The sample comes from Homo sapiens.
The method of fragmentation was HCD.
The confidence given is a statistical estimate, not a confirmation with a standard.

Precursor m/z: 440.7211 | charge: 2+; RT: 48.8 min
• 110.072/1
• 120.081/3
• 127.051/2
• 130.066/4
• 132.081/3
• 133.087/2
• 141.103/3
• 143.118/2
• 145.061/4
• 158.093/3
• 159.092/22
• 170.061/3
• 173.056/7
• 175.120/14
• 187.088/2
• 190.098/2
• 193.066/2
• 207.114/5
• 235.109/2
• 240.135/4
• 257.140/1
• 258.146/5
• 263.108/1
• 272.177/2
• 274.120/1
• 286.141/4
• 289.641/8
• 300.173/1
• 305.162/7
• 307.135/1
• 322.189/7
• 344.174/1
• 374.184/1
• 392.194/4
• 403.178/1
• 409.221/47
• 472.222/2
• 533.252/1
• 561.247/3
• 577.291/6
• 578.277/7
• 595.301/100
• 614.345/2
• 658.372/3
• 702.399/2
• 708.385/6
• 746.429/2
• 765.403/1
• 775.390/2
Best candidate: DGLWSFR
Reliability: 99%
Molecular formula: C41H57N11O11 | Precursor mass error: +4.2 ppm | Explained intensity: 84% | Protein: Beta-glucuronidase (GUSB, P08236) | Protein positions: 42-48 | Observed mass: 879.428 Da
Fragment assignments:
- 120.081: immonium F
- 145.061: a2
- 158.093: y1-NH3
- 159.092: immonium W
- 173.056: b2
- 175.120: y1
- 207.114: internal SF-CO
- 235.109: internal SF
- 258.146: a3
- 272.177: internal LW-CO
- 274.120: internal WS
- 286.141: b3
- 289.641: y4-NH3^2
- 300.173: internal LW
- 305.162: y2-NH3
- 322.189: y2
- 392.194: y3-NH3
- 409.221: y3
- 472.222: b4
- 577.291: y4-H2O
- 578.277: y4-NH3
- 595.301: y4
- 708.385: y5
- 765.403: y6